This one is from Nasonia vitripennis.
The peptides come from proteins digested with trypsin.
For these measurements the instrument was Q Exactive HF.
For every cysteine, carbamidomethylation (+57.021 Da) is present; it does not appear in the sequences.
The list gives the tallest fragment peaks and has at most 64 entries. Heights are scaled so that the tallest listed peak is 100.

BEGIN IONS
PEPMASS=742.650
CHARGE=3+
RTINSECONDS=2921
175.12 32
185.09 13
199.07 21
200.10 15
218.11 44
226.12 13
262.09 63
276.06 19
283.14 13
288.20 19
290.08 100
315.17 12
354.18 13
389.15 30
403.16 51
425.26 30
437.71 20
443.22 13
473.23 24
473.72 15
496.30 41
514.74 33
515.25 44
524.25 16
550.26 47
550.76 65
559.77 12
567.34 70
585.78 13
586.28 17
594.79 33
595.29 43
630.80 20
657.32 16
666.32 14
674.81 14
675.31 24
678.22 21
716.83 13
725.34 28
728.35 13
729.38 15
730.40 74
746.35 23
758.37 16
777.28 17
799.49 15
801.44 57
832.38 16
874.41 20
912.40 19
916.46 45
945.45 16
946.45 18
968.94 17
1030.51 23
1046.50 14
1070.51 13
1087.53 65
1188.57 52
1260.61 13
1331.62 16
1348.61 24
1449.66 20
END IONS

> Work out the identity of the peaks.
175.12 y1, 288.20 y2, 425.26 y3, 496.30 y4, 567.34 y5, 730.40 y6, 801.44 y7, 916.46 y8, 1030.51 y9, 1087.53 y10, 1188.57 y11, 594.79 y11²⁺, 1348.61 y12, 674.81 y12²⁺, 1449.66 y13, 725.34 y13²⁺, 832.38 y15²⁺, 912.40 y16²⁺, 968.94 y17²⁺, 290.08 b2, 403.16 b3, 678.22 b5, 1070.51 y10-NH3, 585.78 y11-H2O²⁺, 586.28 y11-NH3²⁺, 262.09 a2, 276.06 internal CD, 389.15 internal LCD, 595.29 y11²⁺ isotope

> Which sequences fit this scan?
CELCDVTCTGNDAYAAHIR 0.99